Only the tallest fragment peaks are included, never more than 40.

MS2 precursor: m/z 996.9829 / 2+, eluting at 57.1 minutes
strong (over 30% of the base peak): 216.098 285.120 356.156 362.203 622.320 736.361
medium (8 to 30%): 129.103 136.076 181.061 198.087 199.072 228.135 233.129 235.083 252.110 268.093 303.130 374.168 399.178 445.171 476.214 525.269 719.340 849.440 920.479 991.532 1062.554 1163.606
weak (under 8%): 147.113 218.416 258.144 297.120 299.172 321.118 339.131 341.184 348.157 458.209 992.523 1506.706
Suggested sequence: SQSAINNDTAAAINPYSQK [99%]
Mods: none; Chemical formula: C83H133N25O32; Mass error: -1.8 ppm; Cleavages seen: 14 of 18; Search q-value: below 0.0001; From protein: Magnesium transporter MgtE (PMI1580, B4EY94); Measured neutral mass: 1991.951 Da; Order not shown by the fragments: S1-Q2, N6-D8, S17-Q18
Explained peaks:
| m/z | ion |
|---|---|
| 147.113 | y1+ +K |
| 362.203 | y3+ +SQ |
| 525.269 | y4+ +Y |
| 622.320 | y5+ +P |
| 736.361 | y6+ +N |
| 849.440 | y7+ +I |
| 920.479 | y8+ +A |
| 991.532 | y9+ +A |
| 1062.554 | y10+ +A |
| 1163.606 | y11+ +T |
| 1506.706 | y14+ +NND |
| 216.098 | b2+ +SQ |
| 303.130 | b3+ +S |
| 374.168 | b4+ +A |
| 129.103 | y1-H2O+ |
| 258.144 | y2-NH3+ |
| 719.340 | y6-NH3+ |
| 198.087 | b2-H2O+ |
| 199.072 | b2-NH3+ |
| 285.120 | b3-H2O+ |
| 356.156 | b4-H2O+ |
| 228.135 | internal IN |
| 299.172 | internal AIN |
| 348.157 | internal PYS |
| 445.171 | internal NNDT |
| 476.214 | internal PYSQ |
| 136.076 | imm. Y |

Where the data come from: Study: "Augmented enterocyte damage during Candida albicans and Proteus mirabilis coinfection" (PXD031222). Species listed for the study: Candida albicans and Proteus mirabilis HI4320. The peptides result from digestion with trypsin. Instrument of acquisition: Q Exactive HF.